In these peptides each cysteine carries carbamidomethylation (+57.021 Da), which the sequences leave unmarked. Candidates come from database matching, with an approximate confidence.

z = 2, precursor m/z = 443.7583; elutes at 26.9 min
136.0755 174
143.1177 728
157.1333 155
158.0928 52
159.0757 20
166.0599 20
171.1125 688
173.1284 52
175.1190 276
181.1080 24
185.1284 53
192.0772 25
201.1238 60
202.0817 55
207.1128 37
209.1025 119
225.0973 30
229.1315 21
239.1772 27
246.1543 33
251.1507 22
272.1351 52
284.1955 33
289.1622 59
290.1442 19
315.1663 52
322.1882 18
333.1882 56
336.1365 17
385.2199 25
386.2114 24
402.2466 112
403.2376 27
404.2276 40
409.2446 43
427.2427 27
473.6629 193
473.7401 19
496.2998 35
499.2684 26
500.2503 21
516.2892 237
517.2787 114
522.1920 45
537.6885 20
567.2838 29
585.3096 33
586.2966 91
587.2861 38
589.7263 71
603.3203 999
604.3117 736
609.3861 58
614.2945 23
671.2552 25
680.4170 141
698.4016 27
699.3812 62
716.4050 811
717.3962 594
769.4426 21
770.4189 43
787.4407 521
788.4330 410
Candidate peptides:
1. VAISNLNR (0.99)
Bond coverage: 7 of 7; Order not shown by the fragments: none
Fragment assignments: 175.1190 (y1 +R); 289.1622 (y2 +N); 402.2466 (y3 +L); 516.2892 (y4 +N); 603.3203 (y5 +S); 716.4050 (y6 +I); 787.4407 (y7 +A); 171.1125 (b2 +VA); 284.1955 (b3 +I); 158.0928 (y1-NH3); 272.1351 (y2-NH3); 385.2199 (y3-NH3); 585.3096 (y5-H2O); 586.2966 (y5-NH3); 699.3812 (y6-NH3); 770.4189 (y7-NH3); 143.1177 (a2); 157.1333 (internal AI-CO); 173.1284 (internal IS-CO); 185.1284 (internal AI); 201.1238 (internal IS); 202.0817 (internal SN); 315.1663 (internal ISN)

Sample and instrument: Organisms in this study: Legionella pneumophila subsp. pneumophila and Legionella pneumophila subsp. pneumophila str. Philadelphia 1. The sample: strain: Philadelphia 1 (ATCC 33152); extract: StrepXT affinity purification, SDS-PAGE gel band. Protein cleavage by trypsin. Recorded on Orbitrap Exploris 240.